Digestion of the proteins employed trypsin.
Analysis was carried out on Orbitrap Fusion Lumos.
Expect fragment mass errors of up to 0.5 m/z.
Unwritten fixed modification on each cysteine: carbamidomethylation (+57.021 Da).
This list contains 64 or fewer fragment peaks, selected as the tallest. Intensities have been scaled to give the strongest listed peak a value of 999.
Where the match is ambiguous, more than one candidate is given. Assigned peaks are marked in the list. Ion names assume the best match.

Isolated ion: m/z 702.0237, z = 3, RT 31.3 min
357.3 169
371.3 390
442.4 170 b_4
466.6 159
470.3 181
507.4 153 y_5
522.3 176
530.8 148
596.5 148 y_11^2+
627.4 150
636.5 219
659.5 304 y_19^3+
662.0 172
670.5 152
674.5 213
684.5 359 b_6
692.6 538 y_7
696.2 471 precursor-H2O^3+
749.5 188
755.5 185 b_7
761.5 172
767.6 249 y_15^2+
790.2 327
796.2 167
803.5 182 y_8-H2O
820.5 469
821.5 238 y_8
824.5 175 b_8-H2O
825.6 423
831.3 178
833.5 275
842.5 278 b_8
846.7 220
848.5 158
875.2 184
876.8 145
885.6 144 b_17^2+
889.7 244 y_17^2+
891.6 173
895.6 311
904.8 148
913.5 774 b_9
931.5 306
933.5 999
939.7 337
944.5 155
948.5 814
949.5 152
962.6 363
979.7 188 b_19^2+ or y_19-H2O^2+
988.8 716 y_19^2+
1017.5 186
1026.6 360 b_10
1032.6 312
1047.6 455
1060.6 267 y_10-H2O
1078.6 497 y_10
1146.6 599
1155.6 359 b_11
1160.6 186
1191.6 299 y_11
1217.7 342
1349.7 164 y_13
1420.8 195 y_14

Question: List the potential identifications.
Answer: {"KPTDEIASALEQEGKATGMK": "99%"}

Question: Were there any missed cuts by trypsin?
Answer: 1 missed: after K15.